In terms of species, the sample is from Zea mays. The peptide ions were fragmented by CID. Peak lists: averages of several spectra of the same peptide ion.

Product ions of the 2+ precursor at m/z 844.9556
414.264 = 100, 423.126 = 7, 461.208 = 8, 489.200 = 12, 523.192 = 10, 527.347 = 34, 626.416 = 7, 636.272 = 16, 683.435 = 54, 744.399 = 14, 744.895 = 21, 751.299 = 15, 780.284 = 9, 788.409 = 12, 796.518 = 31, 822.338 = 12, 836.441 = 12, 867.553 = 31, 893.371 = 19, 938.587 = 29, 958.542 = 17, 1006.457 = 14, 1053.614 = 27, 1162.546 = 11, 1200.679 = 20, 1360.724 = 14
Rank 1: ISGAC(+57.02)FDAALGVIPGLK, 0.99
Calculated monoisotopic mass: 1687.8967 Da; Bond coverage: 12 of 16
Peaks accounted for:
y4: 414.26
int(C(+57.02)FD): 423.13
a5: 461.21
b5: 489.20
y5: 527.35
y6: 626.42
b6: 636.27
y7: 683.44
y15 2+: 744.90
b7: 751.30
y16 2+: 788.41
y8: 796.52
b8: 822.34
prec-NH3 2+: 836.44
y9: 867.55
b9: 893.37
y10: 938.59
b10: 1006.46
y11: 1053.61
b12: 1162.55
y12: 1200.68
y13: 1360.72